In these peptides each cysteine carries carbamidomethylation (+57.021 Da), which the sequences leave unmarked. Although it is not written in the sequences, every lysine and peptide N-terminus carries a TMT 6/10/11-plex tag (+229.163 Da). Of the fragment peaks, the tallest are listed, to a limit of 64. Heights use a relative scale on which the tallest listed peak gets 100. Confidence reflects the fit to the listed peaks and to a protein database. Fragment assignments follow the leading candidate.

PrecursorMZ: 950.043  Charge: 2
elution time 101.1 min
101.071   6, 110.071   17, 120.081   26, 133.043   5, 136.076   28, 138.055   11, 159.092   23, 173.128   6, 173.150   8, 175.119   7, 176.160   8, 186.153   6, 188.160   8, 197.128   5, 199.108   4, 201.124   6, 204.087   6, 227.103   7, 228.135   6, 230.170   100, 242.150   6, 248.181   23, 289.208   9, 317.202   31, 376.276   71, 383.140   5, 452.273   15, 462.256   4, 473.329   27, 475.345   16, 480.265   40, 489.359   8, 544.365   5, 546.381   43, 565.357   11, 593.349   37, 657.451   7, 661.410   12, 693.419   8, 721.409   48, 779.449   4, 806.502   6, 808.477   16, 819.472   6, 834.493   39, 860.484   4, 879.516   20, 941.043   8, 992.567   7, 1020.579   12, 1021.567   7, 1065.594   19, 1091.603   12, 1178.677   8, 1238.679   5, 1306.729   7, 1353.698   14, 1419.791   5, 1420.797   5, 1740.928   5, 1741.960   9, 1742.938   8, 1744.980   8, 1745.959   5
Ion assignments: y1 +K at 376.276 | y2 +V at 475.345 | y3 +A at 546.381 | y4 +D at 661.410 | y5 +F at 808.477 | y6 +A at 879.516 | y7 +W at 1065.594 | y8 +L at 1178.677 | y9 +Q at 1306.729 | b1 +S at 317.202 | b2 +Y at 480.265 | b3 +I at 593.349 | b4 +Q at 721.409 | b5 +L at 834.493 | b6 +W at 1020.579 | b7 +A at 1091.603 | b8 +F at 1238.679 | b9 +D at 1353.698 | b2-H2O at 462.256 | a1 at 289.208 | a2 at 452.273 | a3 at 565.357 | a5 at 806.502 | p-H2O++ at 941.043 | int. IQ at 242.150 | immonium Q at 101.071 | immonium F at 120.081 | immonium Y at 136.076 | immonium W at 159.092 | intact tag at 230.170
First choice: SYIQLWAFDAVK
Certainty: 99%
Lower-ranked matches: none
PTMs: only the fixed ones | Formula: C86[13C]8H141N17[15N]2O22 | Monoisotopic mass: 1898.0708 Da | Backbone bonds with an ion: 11 of 11 | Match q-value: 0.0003 | Precursor neutral mass: 1898.071 Da | Residues the ladder does not order: none

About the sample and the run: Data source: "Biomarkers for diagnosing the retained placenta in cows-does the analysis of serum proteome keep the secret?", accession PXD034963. Derived from Bos taurus. The study asked whether the serum proteome of dairy cows reveals biomarkers of retained placenta. Serum collected 12-24 h after calving from 9 cows with retained placenta and 6 with physiologic puerperium was compared by TMT-labelled LC-MS/MS, with each run holding five samples plus a pooled internal standard. Sample details: material: serum; time: 12-24 h after calving; mixed groups: retained placenta and physiologic puerperium samples plus pooled internal standard. enzyme=trypsin. The instrument used was Q Exactive.